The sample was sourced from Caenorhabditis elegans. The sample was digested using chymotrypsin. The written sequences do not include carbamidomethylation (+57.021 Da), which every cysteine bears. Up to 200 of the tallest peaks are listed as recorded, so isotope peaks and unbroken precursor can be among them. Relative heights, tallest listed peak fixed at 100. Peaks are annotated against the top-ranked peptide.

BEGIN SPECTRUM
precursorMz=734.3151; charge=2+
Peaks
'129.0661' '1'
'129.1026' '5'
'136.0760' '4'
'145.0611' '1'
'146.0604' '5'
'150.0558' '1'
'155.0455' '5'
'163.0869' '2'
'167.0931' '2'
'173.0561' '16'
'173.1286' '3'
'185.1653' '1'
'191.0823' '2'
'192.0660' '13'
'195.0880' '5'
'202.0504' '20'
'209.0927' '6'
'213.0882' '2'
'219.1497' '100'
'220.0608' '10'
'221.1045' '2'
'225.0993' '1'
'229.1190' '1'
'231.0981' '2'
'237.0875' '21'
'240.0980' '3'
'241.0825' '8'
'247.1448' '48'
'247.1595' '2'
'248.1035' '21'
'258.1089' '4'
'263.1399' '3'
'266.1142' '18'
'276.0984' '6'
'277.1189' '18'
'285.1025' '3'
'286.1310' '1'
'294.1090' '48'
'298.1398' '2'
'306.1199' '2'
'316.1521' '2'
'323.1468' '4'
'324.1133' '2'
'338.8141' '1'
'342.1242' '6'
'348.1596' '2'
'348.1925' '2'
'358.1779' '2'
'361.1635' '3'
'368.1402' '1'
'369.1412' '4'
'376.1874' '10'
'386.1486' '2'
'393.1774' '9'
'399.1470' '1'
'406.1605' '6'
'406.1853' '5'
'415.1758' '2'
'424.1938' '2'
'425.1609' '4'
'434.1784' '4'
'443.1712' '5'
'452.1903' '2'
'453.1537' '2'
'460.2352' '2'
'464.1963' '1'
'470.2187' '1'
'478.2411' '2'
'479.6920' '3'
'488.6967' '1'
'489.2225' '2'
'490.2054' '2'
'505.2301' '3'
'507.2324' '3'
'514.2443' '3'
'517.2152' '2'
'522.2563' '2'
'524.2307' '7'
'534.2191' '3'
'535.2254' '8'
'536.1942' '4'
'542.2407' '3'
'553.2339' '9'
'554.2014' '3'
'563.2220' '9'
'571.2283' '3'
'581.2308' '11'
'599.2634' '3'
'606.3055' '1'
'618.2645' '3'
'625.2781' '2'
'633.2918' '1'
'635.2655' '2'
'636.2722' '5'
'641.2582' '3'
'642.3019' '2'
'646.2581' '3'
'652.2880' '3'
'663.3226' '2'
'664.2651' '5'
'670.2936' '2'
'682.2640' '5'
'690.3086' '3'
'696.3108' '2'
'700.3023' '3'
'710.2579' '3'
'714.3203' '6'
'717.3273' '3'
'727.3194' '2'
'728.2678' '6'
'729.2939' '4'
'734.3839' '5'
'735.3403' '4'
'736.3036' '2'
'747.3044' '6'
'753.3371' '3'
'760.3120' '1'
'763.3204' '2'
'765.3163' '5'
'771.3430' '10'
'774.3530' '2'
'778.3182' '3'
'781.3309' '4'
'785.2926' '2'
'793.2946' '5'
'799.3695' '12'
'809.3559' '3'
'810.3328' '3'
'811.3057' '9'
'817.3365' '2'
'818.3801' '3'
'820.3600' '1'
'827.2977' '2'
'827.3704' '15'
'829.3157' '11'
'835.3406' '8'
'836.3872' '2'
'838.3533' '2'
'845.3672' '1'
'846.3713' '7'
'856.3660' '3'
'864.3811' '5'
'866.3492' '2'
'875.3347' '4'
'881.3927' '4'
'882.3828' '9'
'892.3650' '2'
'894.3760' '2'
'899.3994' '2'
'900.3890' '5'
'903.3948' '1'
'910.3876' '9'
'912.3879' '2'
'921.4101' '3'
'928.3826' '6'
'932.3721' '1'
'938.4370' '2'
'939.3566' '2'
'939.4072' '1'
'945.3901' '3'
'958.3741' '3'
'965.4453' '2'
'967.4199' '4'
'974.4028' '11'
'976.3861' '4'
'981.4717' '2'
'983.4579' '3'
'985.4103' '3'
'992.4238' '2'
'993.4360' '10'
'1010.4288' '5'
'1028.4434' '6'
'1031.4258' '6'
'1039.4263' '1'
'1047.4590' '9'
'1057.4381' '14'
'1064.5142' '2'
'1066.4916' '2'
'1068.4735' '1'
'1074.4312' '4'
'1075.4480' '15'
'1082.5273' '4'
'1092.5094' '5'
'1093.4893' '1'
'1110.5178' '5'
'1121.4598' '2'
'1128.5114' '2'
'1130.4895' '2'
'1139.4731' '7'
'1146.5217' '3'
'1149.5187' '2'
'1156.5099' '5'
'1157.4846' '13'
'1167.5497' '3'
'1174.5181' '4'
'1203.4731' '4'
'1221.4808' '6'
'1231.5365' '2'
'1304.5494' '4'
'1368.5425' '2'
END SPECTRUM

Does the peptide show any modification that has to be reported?
Yes, oxidation on M8 and dioxidation on W12.

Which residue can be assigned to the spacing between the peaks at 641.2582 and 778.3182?
The interval measures 137.0600 and matches histidine (H), residue mass 137.0589.

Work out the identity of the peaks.
167.0931,int. GH-CO
195.0880,int. GH
219.1497,a2
237.0875,y1
240.0980,int. EQ-H2O
247.1448,b2
258.1089,int. EQ
276.0984,y2-H2O
277.1189,int. FE
285.1025,int. HM[Oxidation]
294.1090,y2
323.1468,int. QGH
342.1242,int. GHM[Oxidation]
348.1596,int. M[Oxidation]TV
348.1925,a3
358.1779,b3-H2O
368.1402,int. HM[Oxidation]T-H2O
376.1874,b3
386.1486,int. HM[Oxidation]T
393.1774,y3
406.1605,int. FEE
443.1712,int. GHM[Oxidation]T
452.1903,int. EQGH
505.2301,b4
534.2191,int. FEEQ
633.2918,b5
641.2582,y5
690.3086,b6
714.3203,y6-CH4SO
760.3120,y6-H2O
771.3430,y7-CH4SO
778.3182,y6
799.3695,a7
809.3559,b7-H2O
810.3328,b7-NH3
817.3365,y7-H2O
827.3704,b7
835.3406,y7
899.3994,y8-CH4SO
945.3901,y8-H2O
974.4028,b8
1028.4434,y9-CH4SO
1047.4590,a9
1057.4381,b9-H2O
1074.4312,y9-H2O
1075.4480,b9
1110.5178,b10-CH4SO
1146.5217,a10
1156.5099,b10-H2O
1157.4846,b10-NH3
1167.5497,b11-CH4SO
1174.5181,b10
1203.4731,y10-H2O
1221.4808,y10
1231.5365,b11
1304.5494,y11-CH4SO
1368.5425,y11

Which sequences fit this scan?
VFEEQGHM[Oxidation]TVGW[Dioxidation] (probable, 90%)

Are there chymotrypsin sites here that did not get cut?
No cut occurred after F2, so the count is 1.

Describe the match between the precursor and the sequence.
The error is +1.4 ppm, given a calculated m/z of 734.3141.

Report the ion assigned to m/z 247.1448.
The ion observed at m/z 247.1448 is b2. It represents the first 2 residues (VF), charge 1+.

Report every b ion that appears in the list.
b2, b3, b4, b5, b6, b7, b8, b9, b10 and b11.